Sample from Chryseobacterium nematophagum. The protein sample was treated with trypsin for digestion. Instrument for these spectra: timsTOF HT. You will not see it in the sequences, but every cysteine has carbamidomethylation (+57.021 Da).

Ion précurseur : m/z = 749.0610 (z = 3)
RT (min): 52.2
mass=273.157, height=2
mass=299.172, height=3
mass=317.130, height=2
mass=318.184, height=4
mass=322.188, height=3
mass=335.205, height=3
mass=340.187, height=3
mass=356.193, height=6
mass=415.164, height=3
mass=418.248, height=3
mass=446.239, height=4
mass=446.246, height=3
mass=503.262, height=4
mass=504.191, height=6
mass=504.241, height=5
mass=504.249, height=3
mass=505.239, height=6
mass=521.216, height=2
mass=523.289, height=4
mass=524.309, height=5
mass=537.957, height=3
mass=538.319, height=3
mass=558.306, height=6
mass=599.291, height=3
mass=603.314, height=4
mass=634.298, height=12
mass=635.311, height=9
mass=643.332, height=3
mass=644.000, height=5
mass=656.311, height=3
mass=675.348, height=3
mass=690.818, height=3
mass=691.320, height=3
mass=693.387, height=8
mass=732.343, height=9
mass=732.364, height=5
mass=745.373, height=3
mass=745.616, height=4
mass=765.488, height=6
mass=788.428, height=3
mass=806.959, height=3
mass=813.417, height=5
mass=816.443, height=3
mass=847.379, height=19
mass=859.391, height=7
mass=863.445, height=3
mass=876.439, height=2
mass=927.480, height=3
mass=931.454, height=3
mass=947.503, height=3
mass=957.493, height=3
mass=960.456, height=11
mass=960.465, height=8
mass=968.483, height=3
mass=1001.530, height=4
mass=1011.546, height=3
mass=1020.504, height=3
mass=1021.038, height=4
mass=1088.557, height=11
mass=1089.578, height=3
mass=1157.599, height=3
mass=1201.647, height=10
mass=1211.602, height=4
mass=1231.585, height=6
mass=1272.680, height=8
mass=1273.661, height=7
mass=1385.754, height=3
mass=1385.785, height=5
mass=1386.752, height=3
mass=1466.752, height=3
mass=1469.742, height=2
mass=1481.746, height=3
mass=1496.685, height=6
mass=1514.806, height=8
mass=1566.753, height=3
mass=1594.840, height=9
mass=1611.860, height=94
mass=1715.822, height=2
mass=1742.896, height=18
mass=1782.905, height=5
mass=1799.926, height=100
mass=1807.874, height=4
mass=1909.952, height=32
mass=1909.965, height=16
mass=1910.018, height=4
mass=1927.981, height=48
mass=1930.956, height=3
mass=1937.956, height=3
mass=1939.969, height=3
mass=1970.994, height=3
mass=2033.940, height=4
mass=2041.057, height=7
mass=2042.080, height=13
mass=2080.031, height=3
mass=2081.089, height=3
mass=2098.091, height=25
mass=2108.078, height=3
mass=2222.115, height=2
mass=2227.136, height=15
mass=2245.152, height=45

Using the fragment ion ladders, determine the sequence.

The neutral mass calculated from the precursor m/z 749.0610 and charge 3+ is 2244.161 Da.

y series, C-terminal residue first, counted from water plus a proton (19.018):
y(n) 504.241: +485.223 = an open gap
y(n) 603.314: +99.073 = V
y(n) 732.343: +129.029 = E
y(n) 847.379: +115.036 = D
y(n) 960.465: +113.086 = L/I
y(n) 1088.557: +128.092 = K
y(n) 1201.647: +113.090 = L/I
y(n) 1272.680: +71.033 = A
y(n) 1385.754: +113.074 = L/I
y(n) 1514.806: +129.052 = E
y(n) 1611.860: +97.054 = P
y(n) 1742.896: +131.036 = M
y(n) 1799.926: +57.030 = G
y(n) 1927.981: +128.055 = Q
y(n) 2041.057: +113.076 = L/I
y(n) 2098.091: +57.034 = G
What is left from the last y ion to MH+: 147.08 = F

Stepping through the b ions from the N-terminus, beginning from a proton (1.007):
b(n) 318.184: +317.177 = an open gap
b(n) 446.239: +128.055 = Q
b(n) 503.262: +57.023 = G
b(n) 634.298: +131.036 = M
b(n) 1157.599: +523.301 = an open gap
b(n) 1970.994: +813.395 = an open gap
From the last b ion to the whole peptide (MH+ - H2O): 256.16 = possibly K + Q

Across the two ladders, b 1970.994 to the complement of y 504.241: 229.06 = possibly D + N

From these steps alone: FGLQGMPELALKLDEV(229.06 Da)(256.16 Da). Leu and Ile weigh the same, so both are written L.

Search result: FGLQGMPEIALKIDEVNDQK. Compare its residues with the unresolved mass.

ND accounts for the 229.06 gap (calc. 229.070).
QK accounts for the 256.16 gap (calc. 256.154).
Peptide mass: 2244.146 Da (calculated).

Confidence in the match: high, 99%
Fragment ions:
504.241  y4
603.314  y5
732.343  y6
847.379  y7
960.465  y8
1088.557  y9
1201.647  y10
1272.680  y11
1385.754  y12
693.387  y12++
1514.806  y13
1611.860  y14
1742.896  y15
1799.926  y16
1927.981  y17
643.332  y17+++
2041.057  y18
1021.038  y18++
2098.091  y19
318.184  b3
446.239  b4
503.262  b5
634.298  b6
1157.599  b11
1970.994  b18
1594.840  y14-NH3
863.445  y15-NH3++
1782.905  y16-NH3
1909.965  y17-H2O
813.417  b15-NH3++
418.248  a4
2245.152  precursor
299.172  internal GLQ
317.130  internal QGM
340.187  internal PEI
356.193  internal GLQG
415.164  internal GMPE
524.309  internal PEIAL
1386.752  y12 iso1